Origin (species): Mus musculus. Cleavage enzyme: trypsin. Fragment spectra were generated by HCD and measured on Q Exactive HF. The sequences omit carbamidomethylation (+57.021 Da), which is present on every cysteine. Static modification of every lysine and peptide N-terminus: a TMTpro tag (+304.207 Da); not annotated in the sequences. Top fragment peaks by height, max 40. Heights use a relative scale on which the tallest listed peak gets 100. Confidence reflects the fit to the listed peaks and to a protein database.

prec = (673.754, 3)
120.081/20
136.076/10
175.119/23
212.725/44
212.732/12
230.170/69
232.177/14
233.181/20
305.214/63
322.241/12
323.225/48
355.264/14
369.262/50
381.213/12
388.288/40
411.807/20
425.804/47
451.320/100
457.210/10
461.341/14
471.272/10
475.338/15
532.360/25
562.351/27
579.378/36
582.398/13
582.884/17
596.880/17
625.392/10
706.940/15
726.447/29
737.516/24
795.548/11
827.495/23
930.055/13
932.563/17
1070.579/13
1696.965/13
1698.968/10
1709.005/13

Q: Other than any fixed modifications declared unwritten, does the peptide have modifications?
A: No, none to report.

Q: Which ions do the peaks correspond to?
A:
451.32: y(1) +K
579.38: y(2) +Q
726.45: y(3) +F
827.50: y(4) +T
1070.58: y(6) +NE
737.52: b(1) +K
369.26: b(1)²⁺
425.80: b(2)²⁺ +L
475.34: b(3)²⁺ +V
532.36: b(4)²⁺ +N
596.88: b(5)²⁺ +E
562.35: y(2)-NH3
120.08: immonium F
305.21: whole tag

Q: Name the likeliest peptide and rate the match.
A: KLVNETFQK
Confidence in the match: almost certain